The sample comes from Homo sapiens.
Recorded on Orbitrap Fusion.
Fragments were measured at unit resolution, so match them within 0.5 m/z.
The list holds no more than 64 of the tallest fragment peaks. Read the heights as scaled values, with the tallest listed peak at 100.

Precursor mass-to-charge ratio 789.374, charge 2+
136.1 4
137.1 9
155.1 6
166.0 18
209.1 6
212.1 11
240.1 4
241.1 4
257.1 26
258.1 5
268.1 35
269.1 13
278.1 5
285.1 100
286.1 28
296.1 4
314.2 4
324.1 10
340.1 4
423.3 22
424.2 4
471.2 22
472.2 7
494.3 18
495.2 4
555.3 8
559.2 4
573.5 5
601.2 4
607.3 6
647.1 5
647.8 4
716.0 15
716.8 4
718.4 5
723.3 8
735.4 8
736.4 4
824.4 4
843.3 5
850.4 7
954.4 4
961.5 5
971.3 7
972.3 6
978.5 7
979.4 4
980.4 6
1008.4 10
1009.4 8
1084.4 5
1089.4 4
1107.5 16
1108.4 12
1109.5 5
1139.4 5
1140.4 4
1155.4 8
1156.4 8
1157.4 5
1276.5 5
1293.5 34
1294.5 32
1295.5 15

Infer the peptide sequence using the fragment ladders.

The precursor is at m/z 789.374, its charge is 2+, and its neutral mass is 1576.733 Da.

Start at 19.018 (water plus a proton) and follow the y series from the C-terminus:
y ion 155.1: +136.1 = a stretch that the mass alone does not identify
y ion 286.1: +131.0 = M
y ion 423.3: +137.2 = H
y ion 494.3: +71.0 = A
y ion 607.3: +113.0 = L/I
y ion 735.4: +128.1 = K/Q
y ion 850.4: +115.0 = D
y ion 978.5: +128.1 = K/Q
y ion 1107.5: +129.0 = E
y ion 1293.5: +186.0 = W
How far from the last y ion to MH+? 284.2 = a gap consistent with F + H, or H + M(+15.99), or K/Q + R

In the b series, reading runs from the N-terminus and begins at a proton (1.007):
b2 285.1: +284.1 = a gap consistent with F + H, or H + M(+15.99), or K/Q + R
b3 471.2: +186.1 = W
b ion 843.3: +372.1 = a mass that would fit W + W
b ion 971.3: +128.0 = K/Q
b ion 1084.4: +113.1 = L/I
b ion 1155.4: +71.0 = A
The whole peptide (MH+ - H2O) lies 404.3 above the last b ion, matching a stretch that the mass alone does not identify

Together the steps give <gap 284.1>WE(K/Q)D(K/Q)LAHM<gap 136.1>, with each open stretch written as its mass. L is written for L/I.

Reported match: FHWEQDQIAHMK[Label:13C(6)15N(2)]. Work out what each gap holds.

Gap 284.1 -> FH (284.127)
Gap 136.1 -> K[Label:13C(6)15N(2)] (136.109)
The whole peptide comes to 1576.734 Da, against 1576.733 measured.

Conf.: confident, 99%
Fragment assignments: 285.1 (b2), 268.1 (y2-H2O), 1293.5 (y10), 1294.5 (y10 13C), 286.1 (y2), 257.1 (a2), 423.3 (y3), 471.2 (b3), 494.3 (y4), 1107.5 (y9), 716.0 (y11(2+)), 1108.4 (y9 13C), 137.1 (y1-H2O), 1155.4 (b9), 735.4 (y6), 850.4 (y7), 978.5 (y8), 971.3 (b7), 472.2 (b3 13C), 607.3 (y5), 155.1 (y1), 961.5 (y8-NH3), 1084.4 (b8), 1276.5 (y10-NH3), 718.4 (y6-NH3), 843.3 (b6), 954.4 (b7-NH3), 424.2 (y3 13C), 495.2 (y4 13C), 1089.4 (y9-H2O), 736.4 (y6 13C), 979.4 (y8 13C)